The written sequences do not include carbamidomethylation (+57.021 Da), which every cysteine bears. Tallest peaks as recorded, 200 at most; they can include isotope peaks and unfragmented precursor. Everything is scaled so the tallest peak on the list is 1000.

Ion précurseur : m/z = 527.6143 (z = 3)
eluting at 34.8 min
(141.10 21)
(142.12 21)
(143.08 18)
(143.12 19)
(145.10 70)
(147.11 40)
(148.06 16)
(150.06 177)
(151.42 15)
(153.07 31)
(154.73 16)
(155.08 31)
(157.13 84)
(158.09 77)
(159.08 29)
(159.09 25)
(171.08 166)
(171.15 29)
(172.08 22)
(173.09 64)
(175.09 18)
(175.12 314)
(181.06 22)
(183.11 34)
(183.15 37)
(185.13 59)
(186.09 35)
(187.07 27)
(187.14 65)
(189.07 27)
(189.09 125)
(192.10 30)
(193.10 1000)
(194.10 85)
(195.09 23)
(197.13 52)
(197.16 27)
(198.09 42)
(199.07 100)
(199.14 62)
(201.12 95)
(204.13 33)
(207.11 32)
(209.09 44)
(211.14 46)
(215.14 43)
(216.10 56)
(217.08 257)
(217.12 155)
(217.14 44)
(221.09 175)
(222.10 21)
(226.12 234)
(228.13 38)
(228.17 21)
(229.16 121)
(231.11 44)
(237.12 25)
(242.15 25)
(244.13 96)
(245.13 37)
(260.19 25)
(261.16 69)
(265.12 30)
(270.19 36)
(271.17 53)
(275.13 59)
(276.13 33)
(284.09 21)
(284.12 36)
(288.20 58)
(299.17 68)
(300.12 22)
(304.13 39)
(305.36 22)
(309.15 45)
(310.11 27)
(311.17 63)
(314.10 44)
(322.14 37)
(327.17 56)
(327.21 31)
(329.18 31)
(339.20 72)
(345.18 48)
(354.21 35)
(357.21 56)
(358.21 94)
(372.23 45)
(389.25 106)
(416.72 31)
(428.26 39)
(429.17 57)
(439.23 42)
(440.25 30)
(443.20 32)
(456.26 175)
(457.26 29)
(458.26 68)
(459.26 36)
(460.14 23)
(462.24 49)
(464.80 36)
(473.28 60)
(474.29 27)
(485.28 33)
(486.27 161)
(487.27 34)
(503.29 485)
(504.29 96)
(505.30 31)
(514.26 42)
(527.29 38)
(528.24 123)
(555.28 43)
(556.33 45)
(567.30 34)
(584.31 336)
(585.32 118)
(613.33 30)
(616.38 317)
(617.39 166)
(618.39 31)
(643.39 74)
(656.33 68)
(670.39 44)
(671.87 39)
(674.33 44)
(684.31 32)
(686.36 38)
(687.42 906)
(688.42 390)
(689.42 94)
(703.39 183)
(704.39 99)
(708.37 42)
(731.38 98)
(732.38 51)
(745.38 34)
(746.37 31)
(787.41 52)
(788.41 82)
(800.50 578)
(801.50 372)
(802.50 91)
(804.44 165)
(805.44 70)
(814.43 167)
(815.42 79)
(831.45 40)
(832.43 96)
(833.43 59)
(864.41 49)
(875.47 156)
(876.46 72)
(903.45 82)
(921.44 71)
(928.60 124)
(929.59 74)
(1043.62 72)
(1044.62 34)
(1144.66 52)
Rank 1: GYTDTDKLAINTIR
Match confidence: 0.99
Modified residues: none; Calculated mass: 1579.8206 Da; Precursor mass error: +0.3 ppm; Matched intensity: 56%; Bond coverage: 12 of 13; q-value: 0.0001; Species: Madurella mycetomatis; Observed mass: 1579.821 Da; Stretches of unproven order: G1-Y2
Explained peaks: 157.13 = int. LA-CO | 158.09 = y1-NH3 | 175.12 = y1 | 185.13 = int. LA | 187.14 = int. TI-CO | 189.09 = int. TD-CO | 193.10 = a2 | 194.10 = a2 M+1 | 197.13 = int. TI-H2O | 198.09 = int. NT-H2O | 199.07 = int. TD-H2O | 215.14 = int. TI | 216.10 = int. NT | 217.08 = int. TD | 221.09 = b2 | 222.10 = b2 M+1 | 228.13 = int. IN | 237.12 = int. YT-CO | 244.13 = int. DK | 245.13 = int. DK M+1 | 265.12 = int. YT | 270.19 = y2-H2O | 271.17 = y2-NH3 | 288.20 = y2 | 299.17 = int. AIN | 304.13 = b3-H2O | 311.17 = int. INT-H2O | 322.14 = b3 | 327.17 = int. TDK-H2O | 329.18 = int. INT | 345.18 = int. TDK | 357.21 = int. DKL | 372.23 = y3-NH3 | 389.25 = y3 | 458.26 = int. TDKL | 464.80 = y8^2+ | 485.28 = y4-H2O | 486.27 = y4-NH3 | 487.27 = y4-NH3 M+1 | 503.29 = y4 | 504.29 = y4 M+1 | 505.30 = y4 M+2 | 616.38 = y5 | 617.39 = y5 M+1 | 618.39 = y5 M+2 | 670.39 = y6-NH3 | 671.87 = y12-H2O^2+ | 687.42 = y6 | 688.42 = y6 M+1 | 689.42 = y6 M+2 | 800.50 = y7 | 801.50 = y7 M+1 | 802.50 = y7 M+2 | 928.60 = y8 | 929.59 = y8 M+1 | 1043.62 = y9 | 1044.62 = y9 M+1 | 1144.66 = y10

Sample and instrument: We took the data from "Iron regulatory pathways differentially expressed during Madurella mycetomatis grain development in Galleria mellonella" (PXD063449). The sample under study is from Madurella mycetomatis. The sample: strain: MM55; material: mycelia; treatment: iron limitation; time: 7 days; medium: iron-deplete yeast nitrogen base with glucose and glutamine, pH 6.5; extract: SDS lysate, FASP tryptic digest. Proteolysis: trypsin. Instrument used: Q Exactive. Fragmentation used: HCD.